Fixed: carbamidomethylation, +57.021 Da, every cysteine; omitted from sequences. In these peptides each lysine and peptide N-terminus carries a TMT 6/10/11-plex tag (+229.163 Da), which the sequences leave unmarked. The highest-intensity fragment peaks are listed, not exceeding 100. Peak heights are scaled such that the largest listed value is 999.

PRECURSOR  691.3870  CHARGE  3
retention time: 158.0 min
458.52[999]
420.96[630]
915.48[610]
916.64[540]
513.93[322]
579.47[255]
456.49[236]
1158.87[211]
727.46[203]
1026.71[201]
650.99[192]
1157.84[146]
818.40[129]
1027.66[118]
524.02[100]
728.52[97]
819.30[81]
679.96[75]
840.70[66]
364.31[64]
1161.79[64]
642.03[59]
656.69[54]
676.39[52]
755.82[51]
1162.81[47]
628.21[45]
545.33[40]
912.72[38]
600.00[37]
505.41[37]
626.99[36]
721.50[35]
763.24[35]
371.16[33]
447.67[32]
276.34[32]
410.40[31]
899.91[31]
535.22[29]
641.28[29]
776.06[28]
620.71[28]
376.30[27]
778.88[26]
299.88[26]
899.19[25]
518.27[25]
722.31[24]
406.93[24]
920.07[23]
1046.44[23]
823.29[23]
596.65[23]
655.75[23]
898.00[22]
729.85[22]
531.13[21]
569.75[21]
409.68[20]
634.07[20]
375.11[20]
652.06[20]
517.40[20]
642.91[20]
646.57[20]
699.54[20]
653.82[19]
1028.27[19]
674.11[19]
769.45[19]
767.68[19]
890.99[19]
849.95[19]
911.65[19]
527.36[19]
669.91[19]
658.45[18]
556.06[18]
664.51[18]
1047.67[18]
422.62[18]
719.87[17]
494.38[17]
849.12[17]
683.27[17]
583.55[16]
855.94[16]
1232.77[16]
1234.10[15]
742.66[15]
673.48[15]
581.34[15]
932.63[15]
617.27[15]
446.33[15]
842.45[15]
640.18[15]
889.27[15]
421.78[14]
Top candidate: LLAEAIADMPPGFAAVTR
Est. probability: 0.99
Chemical formula: C91[13C]4H155N22[15N]O26S | Precursor mass error: +2.5 ppm | Cleavages seen: 10 of 17 | From protein: DNA double-strand break repair Rad50 ATPase (PAPYR_5885, A0ABQ8UKV2) | Location: 919-936 | Organism: Paratrimastix pyriformis
Fragment matches: y2 = 276.34, y7 = 721.50, y8 = 818.40, y9 = 915.48, y9++ = 458.52, y10++ = 524.02, y11 = 1161.79, b2 = 456.49, b4 = 656.69, b5 = 727.46, b6 = 840.70, b6++ = 420.96, b8 = 1026.71, b8++ = 513.93, b9 = 1157.84, b9++ = 579.47, b16++ = 899.19, b5 M+1 = 728.52, y8 M+1 = 819.30, b8 M+1 = 1027.66, y11 M+1 = 1162.81

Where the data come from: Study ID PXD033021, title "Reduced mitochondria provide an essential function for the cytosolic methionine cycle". Biological source: Paratrimastix pyriformis. Recorded for this sample: material: cells; tmt channels: differential centrifugation subcellular fractions (LOPIT). Proteolysis was carried out with trypsin. Instrument and fragmentation method: Orbitrap Fusion, CID. Fragment tolerance: 0.5 m/z.